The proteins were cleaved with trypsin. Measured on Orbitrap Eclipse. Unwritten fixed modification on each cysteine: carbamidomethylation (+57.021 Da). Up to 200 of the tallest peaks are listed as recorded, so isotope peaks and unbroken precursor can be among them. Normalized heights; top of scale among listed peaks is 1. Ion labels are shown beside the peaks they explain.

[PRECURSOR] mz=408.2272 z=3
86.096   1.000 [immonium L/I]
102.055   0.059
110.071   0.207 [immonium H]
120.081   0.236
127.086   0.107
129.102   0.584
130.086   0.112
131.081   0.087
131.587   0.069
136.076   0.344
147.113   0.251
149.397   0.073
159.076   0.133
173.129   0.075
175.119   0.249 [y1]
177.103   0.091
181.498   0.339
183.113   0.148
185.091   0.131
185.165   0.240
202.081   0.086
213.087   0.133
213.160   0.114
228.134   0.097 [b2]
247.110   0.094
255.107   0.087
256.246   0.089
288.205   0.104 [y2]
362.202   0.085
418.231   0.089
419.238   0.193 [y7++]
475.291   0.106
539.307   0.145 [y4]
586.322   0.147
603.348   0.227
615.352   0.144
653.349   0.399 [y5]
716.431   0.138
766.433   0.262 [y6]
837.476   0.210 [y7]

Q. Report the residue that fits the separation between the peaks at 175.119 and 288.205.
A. The spacing of 113.086 matches leucine or isoleucine (L/I), whose residue mass is 113.084.

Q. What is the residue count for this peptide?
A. It has 11 residues.

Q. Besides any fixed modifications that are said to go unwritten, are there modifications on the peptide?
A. No, there is none to report.

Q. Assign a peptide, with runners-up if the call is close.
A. INSAALNNHLR
Match confidence: 99%

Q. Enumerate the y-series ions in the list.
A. y1, y2, y4, y5, y6 and y7.

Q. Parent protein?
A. DNA topoisomerase I (TGME49_234360, S8F040), residues 610 to 620.

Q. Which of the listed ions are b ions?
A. b2.

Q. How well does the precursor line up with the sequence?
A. Expected m/z 408.2265; deviation +1.6 ppm.